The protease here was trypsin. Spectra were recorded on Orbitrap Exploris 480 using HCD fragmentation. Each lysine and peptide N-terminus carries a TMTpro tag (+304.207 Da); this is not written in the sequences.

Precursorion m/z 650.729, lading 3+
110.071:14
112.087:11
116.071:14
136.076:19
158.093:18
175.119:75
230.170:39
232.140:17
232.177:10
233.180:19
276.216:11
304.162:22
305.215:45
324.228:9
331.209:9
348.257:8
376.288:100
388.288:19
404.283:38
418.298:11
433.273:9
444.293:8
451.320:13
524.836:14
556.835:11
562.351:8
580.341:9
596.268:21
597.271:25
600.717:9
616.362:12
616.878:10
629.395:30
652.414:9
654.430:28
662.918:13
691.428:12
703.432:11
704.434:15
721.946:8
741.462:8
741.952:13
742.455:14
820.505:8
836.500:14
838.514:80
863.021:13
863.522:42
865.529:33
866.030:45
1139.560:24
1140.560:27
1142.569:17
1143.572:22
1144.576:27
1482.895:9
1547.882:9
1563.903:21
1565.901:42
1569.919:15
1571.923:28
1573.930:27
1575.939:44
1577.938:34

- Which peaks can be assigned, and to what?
  175.12  y1 +R
232.14  y2 +G
331.21  y3 +V
444.29  y4 +L
654.43  y6 +PL
741.46  y7 +S
838.51  y8 +P
404.28  b1 +V
556.84  b4 2+ +M(+15.99)EK
158.09  y1-NH3
820.51  y8-H2O
691.43  y10-H2O 2+
1482.90  y11-CH4SO
616.36  b3-CH4SO
376.29  a1
629.40  parent-CH4SO 3+
324.23  internal PLL
112.09  R-NH3 immonium
305.22  whole tag

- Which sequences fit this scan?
  1. VM(+15.99)EKPSPLLVGR 99%

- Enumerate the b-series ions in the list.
  b1 and b4.

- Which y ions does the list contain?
  y1, y2, y3, y4, y6, y7 and y8.